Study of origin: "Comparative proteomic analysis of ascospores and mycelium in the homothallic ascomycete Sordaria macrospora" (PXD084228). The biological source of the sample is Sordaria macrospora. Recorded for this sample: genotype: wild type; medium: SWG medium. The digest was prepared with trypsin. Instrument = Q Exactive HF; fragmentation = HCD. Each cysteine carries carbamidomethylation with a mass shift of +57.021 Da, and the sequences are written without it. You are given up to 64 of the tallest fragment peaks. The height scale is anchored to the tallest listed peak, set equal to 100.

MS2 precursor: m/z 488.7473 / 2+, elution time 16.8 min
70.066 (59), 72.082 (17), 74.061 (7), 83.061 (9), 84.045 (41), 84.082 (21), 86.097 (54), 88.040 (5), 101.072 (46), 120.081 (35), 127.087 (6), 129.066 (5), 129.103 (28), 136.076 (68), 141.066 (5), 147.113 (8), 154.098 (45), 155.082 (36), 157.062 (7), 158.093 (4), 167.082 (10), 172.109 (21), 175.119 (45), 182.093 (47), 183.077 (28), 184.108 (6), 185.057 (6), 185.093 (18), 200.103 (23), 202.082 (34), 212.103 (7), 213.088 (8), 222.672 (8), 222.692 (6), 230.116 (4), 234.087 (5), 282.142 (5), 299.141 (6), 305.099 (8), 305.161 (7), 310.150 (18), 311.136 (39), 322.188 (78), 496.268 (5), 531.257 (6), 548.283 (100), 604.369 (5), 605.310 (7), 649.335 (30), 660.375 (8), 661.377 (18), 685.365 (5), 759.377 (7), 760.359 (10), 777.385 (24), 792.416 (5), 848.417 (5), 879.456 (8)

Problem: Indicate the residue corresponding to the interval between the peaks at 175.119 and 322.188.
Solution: The gap comes to 147.069. The residue that fits is phenylalanine (F), residue mass 147.068.

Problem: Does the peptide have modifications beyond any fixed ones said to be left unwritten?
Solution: No, nothing to report.

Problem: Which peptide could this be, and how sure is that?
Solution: QAQTPEFR [99%]

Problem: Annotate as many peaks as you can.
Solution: [(70.066, "imm. P"), (74.061, "imm. T"), (84.045, "imm. E-H2O"), (101.072, "a1"), (120.081, "imm. F"), (158.093, "y1-NH3"), (172.109, "a2"), (175.119, "y1"), (182.093, "b2-H2O"), (183.077, "b2-NH3"), (200.103, "b2"), (212.103, "int(QT-H2O)"), (230.116, "int(QT)"), (305.161, "y2-NH3"), (310.150, "b3-H2O"), (311.136, "b3-NH3"), (322.188, "y2"), (531.257, "y4-NH3"), (548.283, "y4"), (649.335, "y5"), (759.377, "y6-H2O"), (760.359, "y6-NH3"), (777.385, "y6")]

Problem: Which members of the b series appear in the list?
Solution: b2.

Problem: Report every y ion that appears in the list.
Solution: y1, y2, y4, y5 and y6.